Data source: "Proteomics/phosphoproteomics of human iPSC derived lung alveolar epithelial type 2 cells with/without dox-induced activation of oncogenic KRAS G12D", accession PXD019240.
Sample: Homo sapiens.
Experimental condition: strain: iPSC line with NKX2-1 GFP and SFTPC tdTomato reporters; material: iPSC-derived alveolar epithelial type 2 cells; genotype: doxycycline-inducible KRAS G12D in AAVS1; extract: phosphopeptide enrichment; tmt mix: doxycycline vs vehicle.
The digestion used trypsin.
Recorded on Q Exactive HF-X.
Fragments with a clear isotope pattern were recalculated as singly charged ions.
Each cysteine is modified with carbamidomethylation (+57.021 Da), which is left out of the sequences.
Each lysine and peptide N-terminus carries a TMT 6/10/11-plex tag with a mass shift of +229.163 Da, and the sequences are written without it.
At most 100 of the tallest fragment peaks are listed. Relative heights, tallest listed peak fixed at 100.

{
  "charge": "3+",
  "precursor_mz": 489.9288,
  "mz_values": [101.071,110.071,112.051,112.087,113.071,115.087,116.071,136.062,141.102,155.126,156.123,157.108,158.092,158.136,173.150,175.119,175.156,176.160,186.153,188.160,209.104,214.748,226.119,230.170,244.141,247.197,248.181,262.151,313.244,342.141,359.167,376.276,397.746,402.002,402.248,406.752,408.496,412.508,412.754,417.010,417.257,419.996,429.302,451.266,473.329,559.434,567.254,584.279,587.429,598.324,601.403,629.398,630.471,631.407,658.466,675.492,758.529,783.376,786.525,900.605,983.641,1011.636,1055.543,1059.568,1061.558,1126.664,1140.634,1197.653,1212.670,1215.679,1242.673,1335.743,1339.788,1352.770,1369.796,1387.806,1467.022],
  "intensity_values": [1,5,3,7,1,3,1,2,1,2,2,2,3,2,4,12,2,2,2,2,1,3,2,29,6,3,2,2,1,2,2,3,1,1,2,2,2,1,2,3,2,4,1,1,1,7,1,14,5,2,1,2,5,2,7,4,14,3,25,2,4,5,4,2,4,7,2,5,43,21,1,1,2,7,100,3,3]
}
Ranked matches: {"KAQPQDS[+79.9663]R": "99%"}
Modified residues: phosphorylation on S7; Error: -0.2 ppm; Protein: Splicing factor 3B subunit 2 (SF3B2, Q13435); Organism: Homo sapiens; Stretches of unproven order: P4-Q5
Labelled peaks: y1 175.119, b1 587.429, b2 658.466, b3 786.525, b5 1011.636, b6 1126.664, y1-H2O 157.108, y1-NH3 158.092, y2-H3PO4 244.141, y3-H3PO4 359.167, y5-H3PO4 584.279, y7-H3PO4 783.376, a1 559.434, a2 630.471, a3 758.529, a5 983.641, Q immonium 101.071, R-NH3 immonium 112.087, whole tag 230.170